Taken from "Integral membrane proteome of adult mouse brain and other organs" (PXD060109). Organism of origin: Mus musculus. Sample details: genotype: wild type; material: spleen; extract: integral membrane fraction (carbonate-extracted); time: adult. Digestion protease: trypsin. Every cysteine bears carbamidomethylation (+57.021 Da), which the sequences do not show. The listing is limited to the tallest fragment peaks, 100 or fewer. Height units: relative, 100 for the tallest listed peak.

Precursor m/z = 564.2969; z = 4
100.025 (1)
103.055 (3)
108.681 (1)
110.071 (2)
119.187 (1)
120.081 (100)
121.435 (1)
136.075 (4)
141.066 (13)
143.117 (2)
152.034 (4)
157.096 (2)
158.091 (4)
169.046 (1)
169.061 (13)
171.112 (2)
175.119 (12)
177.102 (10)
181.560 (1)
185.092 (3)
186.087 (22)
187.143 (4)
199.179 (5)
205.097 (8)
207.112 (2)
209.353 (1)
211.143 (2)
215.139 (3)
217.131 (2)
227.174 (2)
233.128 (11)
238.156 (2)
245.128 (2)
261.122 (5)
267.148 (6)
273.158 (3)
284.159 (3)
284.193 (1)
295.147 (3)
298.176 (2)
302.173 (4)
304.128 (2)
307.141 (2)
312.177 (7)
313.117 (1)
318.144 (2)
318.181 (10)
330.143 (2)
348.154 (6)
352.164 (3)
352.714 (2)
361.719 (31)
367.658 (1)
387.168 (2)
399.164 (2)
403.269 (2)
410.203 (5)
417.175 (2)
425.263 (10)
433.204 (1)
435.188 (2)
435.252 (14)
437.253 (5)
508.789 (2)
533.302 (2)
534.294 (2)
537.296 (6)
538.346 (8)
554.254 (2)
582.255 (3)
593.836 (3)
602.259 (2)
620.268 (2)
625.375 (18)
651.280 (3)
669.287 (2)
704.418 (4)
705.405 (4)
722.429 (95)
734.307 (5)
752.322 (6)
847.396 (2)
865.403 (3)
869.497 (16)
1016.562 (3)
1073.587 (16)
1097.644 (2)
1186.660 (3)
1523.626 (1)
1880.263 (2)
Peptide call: ANPYSSFSTLLGFFPSIIHR - almost certain
Mods: none; Formula: C107H156N26O28; Explained intensity: 83%; Observed mass: 2253.158 Da; Order not fixed by the main ion series: A1-N2, P3-S6, F7-L10
Annotation: imm H 110.071; imm F 120.081; imm Y 136.075; int LG-CO 143.117; int PS-CO 157.096; a2 158.091; b2-NH3 169.061; int LG 171.112; y1 175.119; int GF-CO 177.102; int PS 185.092; b2 186.087; int TL-CO 187.143; int LL-CO 199.179; int GF 205.097; int TL 215.139; int FP-CO 217.131; int LL 227.174; int PY-CO 233.128; int FP 245.128; int PY 261.122; int STL-H2O 284.159; y2-NH3 295.147; int PSI 298.176; int STL 302.173; y2 312.177; int LGF 318.181; int PYS-H2O 330.143; int PYS 348.154; int GFF 352.164; y6-H2O++ 352.714; y6++ 361.719; y3 425.263; int PYSS 435.188; y7++ 435.252; y8++ 508.789; y9++ 537.296; y4 538.346; int PYSSF 582.255; y10++ 593.836; b6-H2O 602.259; b6 620.268; y5 625.375; int PYSSFS 669.287; y6-H2O 704.418; y6-NH3 705.405; y6 722.429; y7 869.497; y8 1016.562; y9 1073.587; y10 1186.660